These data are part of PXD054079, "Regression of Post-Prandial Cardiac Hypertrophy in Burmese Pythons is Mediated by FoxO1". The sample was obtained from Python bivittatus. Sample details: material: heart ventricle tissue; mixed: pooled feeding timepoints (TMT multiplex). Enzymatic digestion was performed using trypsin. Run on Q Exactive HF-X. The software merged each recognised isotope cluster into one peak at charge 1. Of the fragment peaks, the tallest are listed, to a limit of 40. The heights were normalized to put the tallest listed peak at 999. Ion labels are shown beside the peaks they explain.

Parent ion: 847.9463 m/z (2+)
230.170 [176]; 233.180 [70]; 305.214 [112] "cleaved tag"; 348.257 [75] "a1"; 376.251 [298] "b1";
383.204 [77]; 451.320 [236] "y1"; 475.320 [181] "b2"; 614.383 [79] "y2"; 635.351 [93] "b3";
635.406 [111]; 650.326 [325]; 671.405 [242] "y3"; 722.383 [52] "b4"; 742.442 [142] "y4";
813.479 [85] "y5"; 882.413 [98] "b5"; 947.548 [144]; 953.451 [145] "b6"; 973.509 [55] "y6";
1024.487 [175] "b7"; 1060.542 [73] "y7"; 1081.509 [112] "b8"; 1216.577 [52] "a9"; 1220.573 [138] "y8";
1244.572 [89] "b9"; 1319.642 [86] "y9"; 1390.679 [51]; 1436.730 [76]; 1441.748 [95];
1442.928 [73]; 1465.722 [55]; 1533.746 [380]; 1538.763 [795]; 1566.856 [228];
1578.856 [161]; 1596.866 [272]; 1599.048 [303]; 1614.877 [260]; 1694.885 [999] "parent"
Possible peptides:
1) (+304.21)-AVC(+57.02)SC(+57.02)AAGYK(+304.21) (confidence 0.99)
Modifications: a TMTpro tag on the N-terminus, carbamidomethylation on C3, carbamidomethylation on C5 and a TMTpro tag on K10; Calculated mass: 1693.8777 Da; Mass error: +0.2 ppm; Matched intensity: 50%; Bonds covered: 9 of 9; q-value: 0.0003; Protein match: Coagulation factor IX (LOC103058462, A0A9F2QY53); Neutral mass: 1693.878 Da; Order taken from the database: none